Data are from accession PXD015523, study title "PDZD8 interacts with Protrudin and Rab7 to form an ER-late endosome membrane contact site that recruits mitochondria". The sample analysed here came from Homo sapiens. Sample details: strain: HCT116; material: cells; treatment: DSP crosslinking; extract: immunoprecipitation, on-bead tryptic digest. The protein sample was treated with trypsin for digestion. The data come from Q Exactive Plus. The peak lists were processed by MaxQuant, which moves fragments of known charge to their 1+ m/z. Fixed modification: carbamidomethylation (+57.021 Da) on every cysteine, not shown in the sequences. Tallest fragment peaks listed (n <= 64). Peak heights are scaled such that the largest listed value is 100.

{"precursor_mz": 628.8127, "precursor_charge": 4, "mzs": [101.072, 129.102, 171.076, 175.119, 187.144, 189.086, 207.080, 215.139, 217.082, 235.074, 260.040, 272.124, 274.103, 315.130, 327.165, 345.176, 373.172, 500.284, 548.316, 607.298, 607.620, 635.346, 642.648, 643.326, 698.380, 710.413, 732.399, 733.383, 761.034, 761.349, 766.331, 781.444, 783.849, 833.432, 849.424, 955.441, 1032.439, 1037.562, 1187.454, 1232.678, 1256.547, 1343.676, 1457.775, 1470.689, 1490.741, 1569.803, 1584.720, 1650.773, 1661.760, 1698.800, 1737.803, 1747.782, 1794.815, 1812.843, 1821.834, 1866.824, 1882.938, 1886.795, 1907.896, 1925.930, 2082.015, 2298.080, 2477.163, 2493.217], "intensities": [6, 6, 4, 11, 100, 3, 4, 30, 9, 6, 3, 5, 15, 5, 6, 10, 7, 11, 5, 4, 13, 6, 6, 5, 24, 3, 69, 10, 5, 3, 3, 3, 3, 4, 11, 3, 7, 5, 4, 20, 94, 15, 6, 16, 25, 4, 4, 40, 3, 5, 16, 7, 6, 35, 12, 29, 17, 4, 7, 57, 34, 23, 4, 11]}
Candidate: TLTDGVLDINHEQENTPSTSGKR (prob. 99%)
Modified residues: none
Calculated monoisotopic mass: 2511.2201 Da
Share of listed intensity explained: 47%
Backbone bonds with an ion: 9 of 22
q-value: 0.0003
Protein's organism: Homo sapiens
Residues whose order the peaks leave open: T1-L2, T3-D4, G5-V6, D8-N10, H11-T16, T19-K22
Annotated peaks: y1 +R (175.119), y5 (548.316), y6 +S (635.346), y7 +P (732.399), y13 (1470.689), y16 +DIN (1812.843), y17 +L (1925.930), y17+++ (642.648), y19 +GV (2082.015), y21 +TD (2298.080), b2 +TL (215.139), a2 (187.144), int. ST-H2O (171.076), int. ST (189.086), int. TD (217.082), int. DGV (272.124), int. TDG (274.103), int. TDGV (373.172), immonium Q (101.072)